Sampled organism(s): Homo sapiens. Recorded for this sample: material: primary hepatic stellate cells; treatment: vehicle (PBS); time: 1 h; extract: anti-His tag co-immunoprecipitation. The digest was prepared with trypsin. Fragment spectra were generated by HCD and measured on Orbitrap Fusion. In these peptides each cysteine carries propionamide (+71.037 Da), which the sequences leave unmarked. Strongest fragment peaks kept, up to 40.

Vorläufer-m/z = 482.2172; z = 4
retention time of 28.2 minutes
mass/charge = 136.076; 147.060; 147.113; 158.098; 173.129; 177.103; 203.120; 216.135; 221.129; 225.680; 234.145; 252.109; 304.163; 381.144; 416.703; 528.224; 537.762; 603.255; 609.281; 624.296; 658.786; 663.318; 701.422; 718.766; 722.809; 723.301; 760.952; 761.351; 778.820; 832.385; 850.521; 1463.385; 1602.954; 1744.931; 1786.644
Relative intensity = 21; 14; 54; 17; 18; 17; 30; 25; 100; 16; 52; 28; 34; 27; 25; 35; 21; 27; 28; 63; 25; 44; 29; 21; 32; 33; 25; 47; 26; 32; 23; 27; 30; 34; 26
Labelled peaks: 147.113 y1, 203.120 b3²⁺, 216.135 y2-H2O, 221.129 a2, 234.145 y2, 252.109 int HN, 416.703 y7²⁺, 528.224 int HNEF, 624.296 y5, 663.318 b5, 761.351 y6, 832.385 y7
Candidate: TFREEQCEAHNEFSK
Reliability: confident
PTMs: only the fixed ones | Theoretical neutral mass: 1924.8374 Da | Precursor mass error: +1.2 ppm | Intensity explained: 48% | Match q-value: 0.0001 | Protein: A disintegrin and metalloproteinase with thrombospondin motifs 1 (ADAMTS1, Q9UHI8) | Protein positions: 620-634 | Protein's organism: Homo sapiens | Residues the ladder does not order: T1-R3, Q6-E8, N11-F13